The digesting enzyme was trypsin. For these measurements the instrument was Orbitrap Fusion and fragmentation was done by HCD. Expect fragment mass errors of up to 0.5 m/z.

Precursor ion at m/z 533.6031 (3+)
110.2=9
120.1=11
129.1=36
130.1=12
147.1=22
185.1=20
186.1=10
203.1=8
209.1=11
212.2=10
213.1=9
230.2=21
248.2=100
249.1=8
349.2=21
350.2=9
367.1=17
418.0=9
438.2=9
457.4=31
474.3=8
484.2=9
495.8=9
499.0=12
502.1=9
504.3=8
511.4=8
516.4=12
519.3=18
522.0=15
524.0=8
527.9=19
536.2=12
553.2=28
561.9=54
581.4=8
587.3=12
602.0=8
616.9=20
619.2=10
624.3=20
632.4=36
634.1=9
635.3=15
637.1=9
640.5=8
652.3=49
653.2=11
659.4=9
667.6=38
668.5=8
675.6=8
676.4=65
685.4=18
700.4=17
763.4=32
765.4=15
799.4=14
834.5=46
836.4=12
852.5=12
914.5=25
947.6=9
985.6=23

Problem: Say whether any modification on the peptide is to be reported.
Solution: Nope.

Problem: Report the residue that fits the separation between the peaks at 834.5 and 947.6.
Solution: gap=113.1; residue=leucine or isoleucine (L/I); residue mass=113.1

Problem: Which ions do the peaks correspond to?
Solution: 110.2 = H immonium | 129.1 = y1-H2O | 147.1 = y1 | 230.2 = b2 or y2-H2O | 248.2 = y2 | 349.2 = b3-H2O | 367.1 = b3 | 418.0 = y7²⁺ | 438.2 = b4 | 457.4 = y12³⁺ | 474.3 = y8²⁺ | 484.2 = b9²⁺ | 519.3 = y4 | 524.0 = y9²⁺ | 527.9 = precursor-H2O³⁺ | 536.2 = b5-NH3 | 553.2 = b5 | 581.4 = y10²⁺ | 616.9 = y11²⁺ | 624.3 = a6 | 632.4 = y5 | 635.3 = b6-NH3 | 652.3 = b6 | 653.2 = b6 13C | 676.4 = b12²⁺ | 685.4 = y12²⁺ | 763.4 = y6 | 765.4 = b7 | 834.5 = y7 | 836.4 = b8 | 947.6 = y8

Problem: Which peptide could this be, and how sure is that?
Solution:
  NDHADVLAMIRDTK - 0.99